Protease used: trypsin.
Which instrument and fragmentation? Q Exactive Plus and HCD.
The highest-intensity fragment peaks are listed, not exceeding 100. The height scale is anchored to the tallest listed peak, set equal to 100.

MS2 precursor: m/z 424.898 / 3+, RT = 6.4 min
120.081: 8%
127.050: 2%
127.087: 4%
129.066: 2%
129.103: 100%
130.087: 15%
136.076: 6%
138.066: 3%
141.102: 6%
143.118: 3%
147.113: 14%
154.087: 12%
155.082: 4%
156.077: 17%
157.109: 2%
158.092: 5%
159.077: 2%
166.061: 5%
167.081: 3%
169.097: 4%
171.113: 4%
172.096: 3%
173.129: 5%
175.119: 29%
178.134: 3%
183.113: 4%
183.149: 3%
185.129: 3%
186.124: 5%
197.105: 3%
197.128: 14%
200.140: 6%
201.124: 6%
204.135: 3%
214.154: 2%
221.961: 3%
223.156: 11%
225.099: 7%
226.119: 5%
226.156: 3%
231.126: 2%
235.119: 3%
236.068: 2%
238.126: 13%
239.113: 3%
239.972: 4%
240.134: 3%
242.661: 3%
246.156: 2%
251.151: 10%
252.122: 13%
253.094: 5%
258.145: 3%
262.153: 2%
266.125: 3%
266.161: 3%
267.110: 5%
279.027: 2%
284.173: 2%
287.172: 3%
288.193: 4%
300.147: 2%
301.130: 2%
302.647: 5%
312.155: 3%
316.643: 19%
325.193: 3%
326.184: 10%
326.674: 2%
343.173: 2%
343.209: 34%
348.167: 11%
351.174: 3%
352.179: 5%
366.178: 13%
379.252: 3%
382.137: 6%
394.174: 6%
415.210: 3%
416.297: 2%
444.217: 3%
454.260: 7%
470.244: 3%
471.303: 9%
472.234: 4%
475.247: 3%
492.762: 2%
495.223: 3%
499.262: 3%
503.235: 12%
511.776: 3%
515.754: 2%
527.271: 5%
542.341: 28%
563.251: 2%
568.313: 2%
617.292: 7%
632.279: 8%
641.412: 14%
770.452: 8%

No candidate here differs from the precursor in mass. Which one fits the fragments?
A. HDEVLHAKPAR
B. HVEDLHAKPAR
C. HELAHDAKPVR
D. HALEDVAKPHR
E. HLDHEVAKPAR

E

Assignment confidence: secure
Fragment assignments: 175.119 (y1) | 246.156 (y2) | 343.209 (y3) | 471.303 (y4) | 542.341 (y5) | 641.412 (y6) | 770.452 (y7) | 454.260 (y8^2) | 511.776 (y9^2) | 568.313 (y10^2) | 251.151 (b2) | 366.178 (b3) | 503.235 (b4) | 252.122 (b4^2) | 632.279 (b5) | 316.643 (b5^2) | 157.109 (y1-H2O) | 158.092 (y1-NH3) | 326.184 (y3-NH3) | 348.167 (b3-H2O) | 223.156 (a2) | 382.137 (internal DHE) | 495.223 (internal LDHE)